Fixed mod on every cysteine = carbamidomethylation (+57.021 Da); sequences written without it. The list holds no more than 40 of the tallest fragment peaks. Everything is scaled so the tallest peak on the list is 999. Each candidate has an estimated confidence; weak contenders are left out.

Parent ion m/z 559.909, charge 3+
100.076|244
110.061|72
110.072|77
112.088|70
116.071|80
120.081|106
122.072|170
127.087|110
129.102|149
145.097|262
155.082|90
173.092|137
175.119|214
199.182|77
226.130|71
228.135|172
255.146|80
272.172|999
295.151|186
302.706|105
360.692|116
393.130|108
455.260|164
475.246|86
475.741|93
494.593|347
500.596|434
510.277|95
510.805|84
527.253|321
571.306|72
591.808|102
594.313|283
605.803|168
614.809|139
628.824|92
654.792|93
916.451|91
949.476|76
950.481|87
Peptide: S[+79.9663]RS[+79.9663]PAALDRYEPR
Reliability: confident
Also possible: none
Theoretical neutral mass: 1676.7073 Da | Bonds covered: 4 of 12 | Protein: Arsenite resistance protein Ars2 (NCU02800, Q7SEL2) | Protein's organism: Neurospora crassa | Precursor neutral mass: 1676.705 Da
Marked peaks:
imm R-NH3	112.09
y1	175.12
b2-H3PO4	226.13
y2-NH3	255.15
y2	272.17
y5^2	360.69
b3-H3PO4	393.13
p-H3PO4^3	527.25
y10^2	594.31
y11-H3PO4^2	628.82
b11-H3PO4^2	654.79

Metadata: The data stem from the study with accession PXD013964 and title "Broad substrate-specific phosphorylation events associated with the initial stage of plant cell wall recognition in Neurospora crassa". Sample from Neurospora crassa. The sample: strain: FGSC 2489; genotype: wild type; medium: Vogel's salts, pre-grown on 2% sucrose; treatment: D-xylose; dose: 2 mM; time: 2 minute; extract: IMAC phosphopeptide enrichment. Peptides were generated by digestion with trypsin. Acquisition was done on Q Exactive.